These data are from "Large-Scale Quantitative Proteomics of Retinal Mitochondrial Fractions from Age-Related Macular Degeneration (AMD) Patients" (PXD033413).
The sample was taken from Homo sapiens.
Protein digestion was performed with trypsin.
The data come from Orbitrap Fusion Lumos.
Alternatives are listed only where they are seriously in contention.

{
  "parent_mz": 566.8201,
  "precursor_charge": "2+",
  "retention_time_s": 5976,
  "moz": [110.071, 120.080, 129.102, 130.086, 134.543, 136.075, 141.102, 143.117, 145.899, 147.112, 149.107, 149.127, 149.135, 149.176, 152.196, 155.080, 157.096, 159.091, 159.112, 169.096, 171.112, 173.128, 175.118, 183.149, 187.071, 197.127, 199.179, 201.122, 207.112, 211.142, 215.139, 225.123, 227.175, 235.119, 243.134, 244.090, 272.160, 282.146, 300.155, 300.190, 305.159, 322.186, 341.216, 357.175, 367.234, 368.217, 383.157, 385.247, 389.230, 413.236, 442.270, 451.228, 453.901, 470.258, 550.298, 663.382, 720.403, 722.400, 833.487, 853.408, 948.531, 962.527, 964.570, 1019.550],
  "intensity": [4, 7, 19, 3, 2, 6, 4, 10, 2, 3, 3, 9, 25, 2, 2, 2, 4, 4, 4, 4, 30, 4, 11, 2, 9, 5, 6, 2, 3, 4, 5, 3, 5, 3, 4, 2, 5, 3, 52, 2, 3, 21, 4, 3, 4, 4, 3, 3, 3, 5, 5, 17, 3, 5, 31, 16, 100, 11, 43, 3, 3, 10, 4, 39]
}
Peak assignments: 175.118 [y1 +R] | 322.186 [y2 +F] | 451.228 [y3 +E] | 550.298 [y4 +V] | 663.382 [y5 +L] | 720.403 [y6 +G] | 833.487 [y7 +L] | 962.527 [y8 +E] | 1019.550 [y9 +G] | 171.112 [b2 +LG] | 300.155 [b3 +E] | 413.236 [b4 +L] | 470.258 [b5 +G] | 305.159 [y2-NH3] | 282.146 [b3-H2O] | 143.117 [a2] | 272.160 [a3] | 385.247 [a4] | 187.071 [GE internal] | 215.139 [EL-CO internal] | 225.123 [EL-H2O internal] | 243.134 [EL internal] | 357.175 [GELG internal] | 120.080 [immonium F]
Hits:
1. LGELGLVEFR, almost certain
Molecular formula: C52H85N13O15 | Intensity explained: 70% | Bond coverage: 9 of 9 | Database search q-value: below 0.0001 | Source protein: V-type proton ATPase 116 kDa subunit a 3 (TCIRG1, Q13488) | Residues: 29-38